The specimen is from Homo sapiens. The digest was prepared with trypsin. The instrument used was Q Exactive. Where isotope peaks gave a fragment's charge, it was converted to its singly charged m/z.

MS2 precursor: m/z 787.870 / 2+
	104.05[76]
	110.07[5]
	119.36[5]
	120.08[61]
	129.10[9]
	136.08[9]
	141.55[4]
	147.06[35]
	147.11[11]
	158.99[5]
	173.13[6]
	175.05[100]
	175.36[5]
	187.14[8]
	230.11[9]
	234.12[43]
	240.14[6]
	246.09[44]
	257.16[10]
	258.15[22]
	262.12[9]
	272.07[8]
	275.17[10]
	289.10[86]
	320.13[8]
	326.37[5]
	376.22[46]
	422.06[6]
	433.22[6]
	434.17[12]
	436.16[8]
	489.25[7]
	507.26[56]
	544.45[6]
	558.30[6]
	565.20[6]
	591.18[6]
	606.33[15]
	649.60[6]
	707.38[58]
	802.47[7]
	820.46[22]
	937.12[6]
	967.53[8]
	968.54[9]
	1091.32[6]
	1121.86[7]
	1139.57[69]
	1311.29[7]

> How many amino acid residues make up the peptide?
13 amino acid residues.

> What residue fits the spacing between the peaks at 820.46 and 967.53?
The interval measures 147.07 and matches phenylalanine (F), residue mass 147.07.

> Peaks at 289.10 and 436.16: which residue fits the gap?
Gap 147.06: phenylalanine (F), residue mass 147.07.

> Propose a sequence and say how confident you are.
1. (+43.01)-MNFGDFLTVMTQK [85%]

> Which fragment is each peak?
imm M 104.05 | imm F 120.08 | y1-H2O+ 129.10 | a1+ 147.06 | y1+ 147.11 | b1+ 175.05 | internal TQ 230.11 | internal NF-CO 234.12 | y2-H2O+ 257.16 | y2-NH3+ 258.15 | internal NF 262.12 | b2-NH3+ 272.07 | y2+ 275.17 | b2+ 289.10 | internal FGD 320.13 | y3+ 376.22 | b3+ 436.16 | y4-H2O+ 489.25 | y4+ 507.26 | b5-NH3+ 591.18 | y5+ 606.33 | y6+ 707.38 | y7+ 820.46 | y8+ 967.53 | y8+ 13C 968.54 | y10+ 1139.57